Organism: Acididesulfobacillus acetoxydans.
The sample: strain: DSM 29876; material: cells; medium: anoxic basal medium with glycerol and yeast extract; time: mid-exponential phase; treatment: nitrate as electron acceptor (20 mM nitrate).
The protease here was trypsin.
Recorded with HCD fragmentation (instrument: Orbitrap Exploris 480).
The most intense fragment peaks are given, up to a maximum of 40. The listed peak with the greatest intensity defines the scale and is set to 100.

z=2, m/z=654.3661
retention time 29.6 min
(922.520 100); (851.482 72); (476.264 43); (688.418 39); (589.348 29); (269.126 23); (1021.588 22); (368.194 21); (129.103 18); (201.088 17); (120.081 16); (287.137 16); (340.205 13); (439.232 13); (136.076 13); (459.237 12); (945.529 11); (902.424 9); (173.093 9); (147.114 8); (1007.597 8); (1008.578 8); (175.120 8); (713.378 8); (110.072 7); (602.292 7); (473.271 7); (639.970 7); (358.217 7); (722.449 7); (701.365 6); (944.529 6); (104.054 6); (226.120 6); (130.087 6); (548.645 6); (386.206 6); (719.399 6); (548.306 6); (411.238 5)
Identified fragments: 175.12 (y1) | 476.26 (y4) | 589.35 (y5) | 688.42 (y6) | 851.48 (y7) | 922.52 (y8) | 1021.59 (y9) | 287.14 (b4) | 386.21 (b5) | 459.24 (y4-NH3) | 269.13 (b4-H2O) | 368.19 (b5-H2O) | 439.23 (b6-H2O) | 602.29 (b7-H2O) | 701.37 (b8-H2O) | 120.08 (imm(F)) | 136.08 (imm(Y))
Ranking:
1) AGGTVAYVIPGFR (confident)
Modifications: none; Formula: C61H94N16O16; Backbone bonds with an ion: 7 of 12; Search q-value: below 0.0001; From protein: Selenate reductase, YgfK subunit (DEACI_0297, A0A8S0Y4I8); Species: Acididesulfobacillus acetoxydans; Measured neutral mass: 1306.718 Da; Residues the ladder does not order: A1-T4, P10-F12